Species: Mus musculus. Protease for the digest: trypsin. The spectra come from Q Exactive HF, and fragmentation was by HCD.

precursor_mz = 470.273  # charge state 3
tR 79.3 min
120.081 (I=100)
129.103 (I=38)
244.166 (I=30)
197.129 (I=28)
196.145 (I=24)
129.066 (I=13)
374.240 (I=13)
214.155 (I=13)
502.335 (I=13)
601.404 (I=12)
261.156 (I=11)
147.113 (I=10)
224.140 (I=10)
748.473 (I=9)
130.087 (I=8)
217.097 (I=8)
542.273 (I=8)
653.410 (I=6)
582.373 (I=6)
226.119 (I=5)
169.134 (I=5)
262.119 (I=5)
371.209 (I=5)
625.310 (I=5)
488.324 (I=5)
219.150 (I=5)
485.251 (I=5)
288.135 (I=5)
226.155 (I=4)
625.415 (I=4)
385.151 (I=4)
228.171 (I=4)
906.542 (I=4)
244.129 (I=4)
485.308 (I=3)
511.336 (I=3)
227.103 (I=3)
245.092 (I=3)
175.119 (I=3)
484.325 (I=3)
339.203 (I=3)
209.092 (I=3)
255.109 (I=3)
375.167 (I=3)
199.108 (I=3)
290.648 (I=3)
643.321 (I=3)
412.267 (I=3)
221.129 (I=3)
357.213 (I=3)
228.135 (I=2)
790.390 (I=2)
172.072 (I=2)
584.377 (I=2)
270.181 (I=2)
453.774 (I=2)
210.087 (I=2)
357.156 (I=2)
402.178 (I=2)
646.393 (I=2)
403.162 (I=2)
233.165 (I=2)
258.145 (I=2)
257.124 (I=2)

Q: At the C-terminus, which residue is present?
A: Lysine [K].

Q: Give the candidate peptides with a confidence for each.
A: QIFNGTFVKLNK (0.99)

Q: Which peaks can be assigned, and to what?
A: 120.081 [immonium F], 129.103 [y1-H2O], 130.087 [y1-NH3], 147.113 [y1], 172.072 [internal NG], 214.155 [a2], 224.140 [b2-H2O], 228.135 [internal LN], 228.171 [internal VK], 244.129 [y2-NH3], 261.156 [y2], 262.119 [internal FN], 357.213 [y3-NH3], 371.209 [b3-H2O], 374.240 [y3], 453.774 [y8++], 484.325 [y4-H2O], 485.251 [b4-H2O], 485.308 [y4-NH3], 488.324 [internal FVKL], 502.335 [y4], 542.273 [b5-H2O], 584.377 [y5-NH3], 601.404 [y5], 643.321 [b6-H2O], 748.473 [y6], 790.390 [b7-H2O], 906.542 [y8]

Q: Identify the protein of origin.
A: Large ribosomal subunit protein uL30 (Rpl7, P14148), residues 138 to 149.

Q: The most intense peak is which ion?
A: Identity of m/z 120.081: immonium F - the immonium ion of phenylalanine.